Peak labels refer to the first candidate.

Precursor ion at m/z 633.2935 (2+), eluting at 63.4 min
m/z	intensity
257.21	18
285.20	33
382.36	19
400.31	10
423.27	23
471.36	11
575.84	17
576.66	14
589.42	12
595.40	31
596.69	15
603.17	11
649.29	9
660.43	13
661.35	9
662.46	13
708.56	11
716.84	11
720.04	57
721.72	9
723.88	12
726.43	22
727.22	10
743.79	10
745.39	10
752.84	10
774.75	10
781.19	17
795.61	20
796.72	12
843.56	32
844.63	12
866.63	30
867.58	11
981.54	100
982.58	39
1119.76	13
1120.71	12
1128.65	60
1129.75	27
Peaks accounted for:
a2	257.21
b2	285.20
b3-H2O	382.36
b3	400.31
y3	423.27
b4	471.36
y5	595.40
y6	708.56
y7	795.61
y7 M+1	796.72
b8	843.56
b8 M+1	844.63
y8	866.63
y8 M+1	867.58
y9	981.54
y9 M+1	982.58
b10	1119.76
y10	1128.65
y10 M+1	1129.75
Assignment: HFDASIGDFEK
P(correct): 99%
Calculated mass: 1264.5724 Da
Matched intensity: 63%
Species: Haloferax volcanii
Observed mass: 1264.572 Da

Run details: Derived from Haloferax volcanii. The study maps the protein-protein interaction network of archaeal translation initiation factors and RNA polymerase subunits in Haloferax volcanii. N-terminally His6-tagged baits were overproduced in deletion or wild-type strains, affinity isolated under high salt, and co-isolated proteins identified by LC-MS/MS, with DHFR-overproducing and empty-vector strains as negative controls, in three biological replicates. Conditions of this sample: material: cytoplasmic extract, nickel affinity eluate; extract: His6-tag co-affinity isolation, tryptic digest. Digestion of the proteins employed trypsin. Spectra from LTQ Orbitrap Velos, fragmentation method CID. Fragments were measured at unit resolution, so match them within 0.5 m/z.